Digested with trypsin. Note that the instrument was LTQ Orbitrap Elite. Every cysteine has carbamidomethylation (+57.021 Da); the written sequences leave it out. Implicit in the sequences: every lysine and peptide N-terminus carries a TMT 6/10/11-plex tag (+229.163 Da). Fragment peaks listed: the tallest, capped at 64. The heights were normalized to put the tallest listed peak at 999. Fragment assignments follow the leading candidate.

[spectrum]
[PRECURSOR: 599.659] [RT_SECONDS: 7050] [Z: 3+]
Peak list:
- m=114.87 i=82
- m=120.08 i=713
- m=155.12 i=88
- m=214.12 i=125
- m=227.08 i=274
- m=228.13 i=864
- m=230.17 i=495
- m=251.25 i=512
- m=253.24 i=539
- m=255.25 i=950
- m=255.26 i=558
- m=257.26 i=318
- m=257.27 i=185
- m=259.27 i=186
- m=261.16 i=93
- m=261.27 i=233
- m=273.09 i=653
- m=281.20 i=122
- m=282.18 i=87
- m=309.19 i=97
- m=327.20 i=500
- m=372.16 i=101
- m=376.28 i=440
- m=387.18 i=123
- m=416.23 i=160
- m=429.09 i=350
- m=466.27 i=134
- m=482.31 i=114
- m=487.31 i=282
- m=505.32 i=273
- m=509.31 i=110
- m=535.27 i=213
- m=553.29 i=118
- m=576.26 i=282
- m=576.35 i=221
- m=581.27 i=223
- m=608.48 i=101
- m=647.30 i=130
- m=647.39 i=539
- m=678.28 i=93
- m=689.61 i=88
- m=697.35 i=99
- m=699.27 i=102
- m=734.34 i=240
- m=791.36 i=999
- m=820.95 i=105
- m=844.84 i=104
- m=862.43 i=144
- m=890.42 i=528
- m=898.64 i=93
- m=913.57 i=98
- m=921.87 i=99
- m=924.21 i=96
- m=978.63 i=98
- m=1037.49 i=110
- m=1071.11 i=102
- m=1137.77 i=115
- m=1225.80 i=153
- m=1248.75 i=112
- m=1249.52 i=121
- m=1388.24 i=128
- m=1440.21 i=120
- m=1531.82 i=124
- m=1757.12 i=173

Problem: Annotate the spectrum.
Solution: {"376.28": "y1", "505.32": "y2", "576.35": "y3", "647.39": "y4", "416.23": "b2", "576.26": "b3", "647.30": "b4", "734.34": "b5", "791.36": "b6", "890.42": "b7", "1037.49": "b8", "487.31": "y2-18", "862.43": "a7", "120.08": "immonium F", "230.17": "whole tag"}

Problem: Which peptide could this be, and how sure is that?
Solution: ADCASGVFLAAEK - 0.99